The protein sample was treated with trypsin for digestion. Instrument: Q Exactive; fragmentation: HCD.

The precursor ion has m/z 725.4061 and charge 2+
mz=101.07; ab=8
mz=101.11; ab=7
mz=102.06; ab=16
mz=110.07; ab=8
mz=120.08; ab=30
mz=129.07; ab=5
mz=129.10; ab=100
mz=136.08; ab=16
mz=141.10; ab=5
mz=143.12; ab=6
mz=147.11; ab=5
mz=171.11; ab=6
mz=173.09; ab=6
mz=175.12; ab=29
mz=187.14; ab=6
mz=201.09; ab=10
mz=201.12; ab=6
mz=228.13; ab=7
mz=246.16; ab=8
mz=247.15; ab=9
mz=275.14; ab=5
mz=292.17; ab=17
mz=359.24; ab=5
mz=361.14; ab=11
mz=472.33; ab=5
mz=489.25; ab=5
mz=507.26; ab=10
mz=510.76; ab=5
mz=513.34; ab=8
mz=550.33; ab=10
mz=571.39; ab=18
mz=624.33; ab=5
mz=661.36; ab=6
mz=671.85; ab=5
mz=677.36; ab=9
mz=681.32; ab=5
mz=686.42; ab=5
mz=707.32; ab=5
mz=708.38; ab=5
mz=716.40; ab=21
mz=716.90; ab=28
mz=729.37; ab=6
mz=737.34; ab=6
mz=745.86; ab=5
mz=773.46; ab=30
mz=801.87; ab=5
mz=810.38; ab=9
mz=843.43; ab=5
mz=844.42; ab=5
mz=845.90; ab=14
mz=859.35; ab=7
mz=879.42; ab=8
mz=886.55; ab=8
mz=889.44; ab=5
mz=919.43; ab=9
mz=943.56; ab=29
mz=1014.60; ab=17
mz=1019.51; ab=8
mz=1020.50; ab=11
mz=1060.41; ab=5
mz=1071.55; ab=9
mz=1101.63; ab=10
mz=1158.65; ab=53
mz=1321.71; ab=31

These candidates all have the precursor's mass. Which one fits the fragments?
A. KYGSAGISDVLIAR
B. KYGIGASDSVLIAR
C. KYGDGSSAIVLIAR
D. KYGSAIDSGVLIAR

The answer is A, KYGSAGISDVLIAR. b and y ions with a match: 18 for A, 13 for B, 11 for C and 14 for D.

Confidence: secure
Matched peaks: 175.12 -> y1 +R, 246.16 -> y2 +A, 359.24 -> y3 +I, 472.33 -> y4 +L, 571.39 -> y5 +V, 686.42 -> y6 +D, 773.46 -> y7 +S, 886.55 -> y8 +I, 943.56 -> y9 +G, 1014.60 -> y10 +A, 1101.63 -> y11 +S, 1158.65 -> y12 +G, 1321.71 -> y13 +Y, 661.36 -> y13(2+), 292.17 -> b2 +KY, 507.26 -> b5 +GSA, 677.36 -> b7 +GI, 879.42 -> b9 +SD, 275.14 -> b2-NH3, 489.25 -> b5-H2O, 101.11 -> a1, 716.40 -> precursor-H2O(2+), 716.90 -> precursor-NH3(2+), 101.07 -> internal AG-CO, 129.07 -> internal AG, 143.12 -> internal GI-CO, 171.11 -> internal GI, 201.12 -> internal IS, 136.08 -> Imm-Y